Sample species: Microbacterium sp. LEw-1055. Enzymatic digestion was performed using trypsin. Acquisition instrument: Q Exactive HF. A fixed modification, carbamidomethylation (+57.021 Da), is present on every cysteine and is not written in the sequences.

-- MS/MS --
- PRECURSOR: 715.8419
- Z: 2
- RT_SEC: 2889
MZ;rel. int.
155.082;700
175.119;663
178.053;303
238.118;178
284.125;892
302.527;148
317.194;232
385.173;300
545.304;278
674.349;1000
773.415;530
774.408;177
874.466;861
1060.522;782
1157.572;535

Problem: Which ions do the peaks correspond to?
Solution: 674.349 y6+; 284.125 int. PGE; 874.466 y8+; 1060.522 y10+; 155.082 int. PG; 175.119 y1+; 1157.572 y11+; 773.415 y7+; 385.173 int. TPGE; 545.304 y5+; 317.194 y3+

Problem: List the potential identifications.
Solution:
  GDTPGETVEEVAAR - 0.99

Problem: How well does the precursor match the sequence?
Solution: Theoretical m/z 715.8415; mass error +0.5 ppm.

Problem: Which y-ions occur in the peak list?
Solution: y1, y3, y5, y6, y7, y8, y10 and y11.

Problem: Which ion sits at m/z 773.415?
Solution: The m/z 773.415 peak is y7+, meaning the last 7 residues (VEEVAAR), charge 1+.

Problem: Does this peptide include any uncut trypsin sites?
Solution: It has none.